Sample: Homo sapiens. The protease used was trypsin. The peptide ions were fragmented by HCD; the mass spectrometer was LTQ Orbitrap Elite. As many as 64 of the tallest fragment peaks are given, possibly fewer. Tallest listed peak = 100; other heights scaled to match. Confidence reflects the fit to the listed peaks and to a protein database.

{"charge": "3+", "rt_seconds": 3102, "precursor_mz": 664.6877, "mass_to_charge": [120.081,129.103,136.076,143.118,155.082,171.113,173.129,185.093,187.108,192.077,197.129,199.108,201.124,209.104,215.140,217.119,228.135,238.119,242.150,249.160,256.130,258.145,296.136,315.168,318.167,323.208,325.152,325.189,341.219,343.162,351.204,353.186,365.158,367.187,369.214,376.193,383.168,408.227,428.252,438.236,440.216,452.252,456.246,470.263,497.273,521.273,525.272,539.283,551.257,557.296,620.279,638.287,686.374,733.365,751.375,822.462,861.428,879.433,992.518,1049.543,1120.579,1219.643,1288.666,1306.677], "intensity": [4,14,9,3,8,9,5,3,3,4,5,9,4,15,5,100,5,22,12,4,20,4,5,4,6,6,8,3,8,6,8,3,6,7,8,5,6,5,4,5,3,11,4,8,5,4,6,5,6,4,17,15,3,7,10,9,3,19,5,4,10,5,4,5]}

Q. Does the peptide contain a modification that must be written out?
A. No, none.

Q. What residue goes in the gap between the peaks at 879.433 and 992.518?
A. Taking the difference yields 113.085, in agreement with leucine or isoleucine (L/I), residue mass 113.084.

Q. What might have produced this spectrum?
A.
* AHSSPASLQLGAVSPGTLTPT | 99%

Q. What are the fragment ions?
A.
* 143.118 = internal-LG-28
* 155.082 = internal-PG
* 171.113 = internal-LG
* 173.129 = internal-SL-28
* 185.093 = internal-SP
* 187.108 = internal-VS
* 197.129 = internal-TL-18
* 199.108 = y2-18
* 201.124 = internal-SL
* 209.104 = b2
* 215.140 = internal-TL
* 217.119 = y2
* 228.135 = internal-GAV
* 238.119 = internal-SPA-18
* 242.150 = internal-LQ
* 256.130 = internal-SPA
* 258.145 = internal-AVS
* 296.136 = b3
* 315.168 = internal-GAVS
* 318.167 = y3
* 341.219 = internal-LGAV
* 343.162 = internal-SSPA
* 365.158 = b4-18
* 367.187 = b8-18^2+
* 369.214 = internal-PASL
* 376.193 = b8^2+
* 383.168 = b4
* 440.216 = b9^2+
* 470.263 = internal-PGTLT
* 497.273 = internal-PASLQ
* 525.272 = b11^2+
* 551.257 = b6
* 620.279 = b7-18
* 638.287 = b7
* 686.374 = y7
* 733.365 = b8-18
* 751.375 = b8
* 861.428 = b9-18
* 879.433 = b9
* 992.518 = b10
* 1049.543 = b11
* 1120.579 = b12
* 1219.643 = b13
* 1288.666 = b14-18
* 1306.677 = b14

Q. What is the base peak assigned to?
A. The peak at m/z 217.119 is the ion y2, which here means the last 2 residues (PT), charge 1+.